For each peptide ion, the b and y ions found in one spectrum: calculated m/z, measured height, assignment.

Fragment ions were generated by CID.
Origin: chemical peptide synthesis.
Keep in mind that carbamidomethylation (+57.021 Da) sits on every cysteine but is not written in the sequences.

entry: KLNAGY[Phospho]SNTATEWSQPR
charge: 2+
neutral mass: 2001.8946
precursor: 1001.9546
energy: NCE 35
mass/charge	Relative intensity	assignment
356.229	4.0	b3
400.230	12.0	y3
427.266	4.0	b4
484.288	3.0	b5
487.262	33.0	y4
515.224	5.0	b9++
538.262	4.0	y9++
595.283	2.0	y10++
601.266	2.0	b11++
638.799	4.0	y11++
665.787	4.0	b12++
673.342	100.0	y5
727.317	26.0	b6
758.827	2.0	b13++
788.825	1.0	y13++
802.384	38.0	y6
814.349	12.0	b7
824.344	4.0	y14++
866.372	1.0	b15++
881.365	11.0	y15++
903.432	70.0	y7
914.899	7.0	b16++
928.392	20.0	b8
937.907	68.0	y16++
974.469	48.0	y8
1029.440	8.0	b9
1075.517	28.0	y9
1100.477	26.0	b10
1189.560	26.0	y10
1201.525	10.0	b11
1276.592	45.0	y11
1330.568	36.0	b12
1516.647	17.0	b13
1519.621	22.0	y12
1576.643	26.0	y13
1603.679	8.0	b14
1647.680	24.0	y14
1731.737	21.0	b15
1761.723	7.0	y15
1874.807	2.0	y16

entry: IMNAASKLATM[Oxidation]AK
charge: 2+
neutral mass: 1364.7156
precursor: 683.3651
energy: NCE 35
mass/charge	Relative intensity	assignment
218.150	5.0	y2
245.132	11.0	b2
325.681	1.0	y6++
358.692	2.0	b7++
359.175	4.0	b3
365.185	12.0	y3
389.728	1.0	y7++
415.234	3.0	b8++
430.212	2.0	b4
433.244	2.0	y8++
450.752	1.0	b9++
466.233	36.0	y4
468.763	2.0	y9++
501.249	1.0	b5
504.281	5.0	y10++
537.270	43.0	y5
561.303	100.0	y11++
574.794	5.0	b11++
588.281	2.0	b6
610.312	5.0	b12++
626.823	64.0	y12++
650.354	41.0	y6
716.376	17.0	b7
778.449	2.0	y7
829.460	25.0	b8
865.481	2.0	y8
900.497	29.0	b9
1001.545	10.0	b10
1121.598	25.0	y11
1148.580	12.0	b11
1219.617	11.0	b12
1252.639	1.0	y12

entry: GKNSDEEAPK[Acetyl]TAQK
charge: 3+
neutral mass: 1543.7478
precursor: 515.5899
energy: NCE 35
mass/charge	Relative intensity	assignment
186.124	4.0	b2
275.171	2.0	y2
346.208	3.0	y3
357.711	100.0	y6++
380.659	3.0	b7++
393.229	23.0	y7++
416.178	43.0	b8++
447.256	9.0	y4
457.751	2.0	y8++
464.704	2.0	b9++
502.226	2.0	b5
549.757	9.0	b10++
600.281	4.0	b11++
617.362	3.0	y5
631.268	2.0	b6
635.799	6.0	b12++
680.323	2.0	y12++
699.828	13.0	b13++
714.414	63.0	y6
760.311	9.0	b7
785.452	3.0	y7
831.348	42.0	b8

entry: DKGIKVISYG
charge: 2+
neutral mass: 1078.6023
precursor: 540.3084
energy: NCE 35
mass/charge	Relative intensity	assignment
239.103	30.0	y2
244.129	16.0	b2
271.668	2.0	b5++
301.151	5.0	b3
321.203	1.0	b6++
326.135	17.0	y3
333.695	3.0	y6++
377.745	3.0	b7++
390.237	4.0	y7++
414.235	35.0	b4
418.747	3.0	y8++
421.261	5.0	b8++
439.219	14.0	y4
482.795	100.0	y9++
502.792	46.0	b9++
641.398	20.0	b6
666.382	47.0	y6
754.482	56.0	b7
779.466	12.0	y7
836.488	90.0	y8
841.514	36.0	b8

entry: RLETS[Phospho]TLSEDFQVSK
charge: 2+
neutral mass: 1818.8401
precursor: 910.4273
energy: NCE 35
mass/charge	Relative intensity	assignment
333.213	6.0	y3
399.235	6.0	b3
426.709	1.0	y7++
461.272	4.0	y4
484.726	2.0	b8++
500.283	2.0	b4
549.247	1.0	b9++
577.290	1.0	y10++
606.761	3.0	b10++
608.340	31.0	y5
660.790	3.0	y11++
667.281	2.0	b5
680.295	4.0	b11++
711.313	2.0	y12++
723.367	9.0	y6
744.324	13.0	b12++
768.329	5.0	b6
775.835	4.0	y13++
793.859	8.0	b13++
832.377	3.0	y14++
837.375	7.0	b14++
852.410	100.0	y7
881.413	19.0	b7
939.442	13.0	y8
968.445	1.0	b8
1052.526	7.0	y9
1097.487	5.0	b9
1153.573	6.0	y10
1212.514	15.0	b10
1359.583	5.0	b11
1421.620	3.0	y12
1487.641	5.0	b12
1550.662	2.0	y13
1586.710	7.0	b13
1673.742	1.0	b14

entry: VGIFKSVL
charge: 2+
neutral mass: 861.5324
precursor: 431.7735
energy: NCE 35
mass/charge	Relative intensity	assignment
132.102	10.0	y1
157.097	6.0	b2
231.170	5.0	y2
270.181	4.0	b3
273.176	2.0	b5++
297.186	2.0	y5++
318.202	15.0	y3
353.729	100.0	y6++
366.226	11.0	b7++
417.250	25.0	b4
446.297	7.0	y4
545.345	2.0	b5
593.366	35.0	y5
632.377	2.0	b6
706.450	17.0	y6
731.445	40.0	b7
763.471	18.0	y7

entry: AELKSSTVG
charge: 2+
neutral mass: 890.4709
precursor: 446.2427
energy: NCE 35
mass/charge	Relative intensity	assignment
175.108	10.7	y2
201.087	48.0	b2
276.155	2.7	y3
314.171	17.3	b3
346.203	2.7	y7++
359.193	4.0	b7++
363.187	2.7	y4
408.727	88.0	b8++
410.724	2.7	y8++
529.298	2.7	b5
578.314	29.3	y6
616.330	8.0	b6
691.398	100.0	y7
717.378	65.3	b7
816.446	4.0	b8

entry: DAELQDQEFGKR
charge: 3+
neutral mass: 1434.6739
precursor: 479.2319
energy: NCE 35
mass/charge	Relative intensity	assignment
175.119	3.0	y1
187.071	18.0	b2
316.114	13.0	b3
318.677	1.0	y5++
382.706	6.0	y6++
429.198	9.0	b4
440.220	17.0	y7++
504.249	35.0	y8++
557.257	3.0	b5
560.791	71.0	y9++
625.312	100.0	y10++
660.831	2.0	y11++

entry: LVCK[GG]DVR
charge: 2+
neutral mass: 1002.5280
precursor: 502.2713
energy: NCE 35
mass/charge	Relative intensity	assignment
175.119	11.0	y1
213.160	16.0	b2
274.187	17.0	y2
308.168	3.0	b4++
316.180	1.0	y4++
373.190	21.0	b3
389.214	19.0	y3
396.195	100.0	y5++
415.215	5.0	b6++
445.729	37.0	y6++
615.328	13.0	b4
631.352	32.0	y4
730.355	16.0	b5
791.383	82.0	y5
829.424	6.0	b6
890.451	3.0	y6

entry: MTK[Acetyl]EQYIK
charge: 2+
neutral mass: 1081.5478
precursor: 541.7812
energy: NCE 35
mass/charge	Relative intensity	assignment
233.095	9.0	b2
260.197	12.0	y2
403.201	9.0	b3
412.186	2.0	b6++
423.260	17.0	y3
425.737	28.0	y6++
476.261	32.0	y7++
532.244	100.0	b4
551.319	9.0	y4
660.302	8.0	b5
680.361	32.0	y5
823.365	13.0	b6
850.467	49.0	y6
936.450	18.0	b7
951.515	17.0	y7

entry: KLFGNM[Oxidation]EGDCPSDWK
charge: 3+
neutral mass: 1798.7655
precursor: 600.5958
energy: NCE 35
mass/charge	Relative intensity	assignment
242.186	9.1	b2
316.656	22.7	y5++
333.192	27.3	y2
354.181	9.1	b6++
389.255	9.1	b3
396.671	18.2	y6++
418.702	9.1	b7++
446.276	9.1	b4
447.213	9.1	b8++
448.219	13.6	y3
454.184	13.6	y7++
482.695	9.1	y8++
504.726	36.4	b9++
535.251	9.1	y4
547.216	22.7	y9++
560.319	27.3	b5
584.742	59.1	b10++
620.734	18.2	y10++
632.304	100.0	y5
633.268	36.4	b11++
676.784	18.2	b12++
677.756	13.6	y11++
706.266	18.2	y12++
707.354	27.3	b6
734.298	50.0	b13++
779.800	45.5	y13++
792.334	27.3	y6
827.337	40.9	b14++
836.397	27.3	b7
893.419	9.1	b8
907.361	13.6	y7
964.383	13.6	y8
1008.445	13.6	b9
1168.476	4.5	b10